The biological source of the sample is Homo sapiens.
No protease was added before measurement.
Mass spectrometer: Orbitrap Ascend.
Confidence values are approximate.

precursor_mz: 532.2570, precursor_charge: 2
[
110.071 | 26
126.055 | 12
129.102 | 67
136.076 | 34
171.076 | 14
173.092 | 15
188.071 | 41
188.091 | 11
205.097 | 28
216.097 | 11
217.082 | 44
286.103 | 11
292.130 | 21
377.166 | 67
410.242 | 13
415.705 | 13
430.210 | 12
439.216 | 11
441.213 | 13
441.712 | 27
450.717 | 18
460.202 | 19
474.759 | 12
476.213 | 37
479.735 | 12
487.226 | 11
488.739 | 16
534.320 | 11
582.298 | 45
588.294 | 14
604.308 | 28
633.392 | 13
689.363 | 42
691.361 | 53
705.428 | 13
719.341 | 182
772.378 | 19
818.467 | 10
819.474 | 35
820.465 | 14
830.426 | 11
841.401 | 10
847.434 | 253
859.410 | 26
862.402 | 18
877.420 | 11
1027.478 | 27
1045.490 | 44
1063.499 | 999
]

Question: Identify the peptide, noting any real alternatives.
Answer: SEKDKPSSW (confidence 0.99)

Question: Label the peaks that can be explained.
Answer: y1 (205.097), y2 (292.130), y4 (476.213), y5 (604.308), y6 (719.341), y7 (847.434), y8^2+ (488.739), b2 (217.082), b4 (460.202), b5 (588.294), b7 (772.378), b8 (859.410), b8^2+ (430.210), y7-NH3^2+ (415.705), y8-H2O^2+ (479.735), b8-H2O (841.401), p (1063.499)

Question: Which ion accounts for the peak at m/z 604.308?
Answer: The ion at m/z 604.308 is y5, corresponding to the last 5 residues (KPSSW), charge 1+.

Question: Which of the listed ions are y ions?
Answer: y1, y2, y4, y5, y6, y7 and y8.

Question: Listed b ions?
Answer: b2, b4, b5, b7 and b8.

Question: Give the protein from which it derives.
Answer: Ski oncogene (SKI, P12755), residues 347 to 355.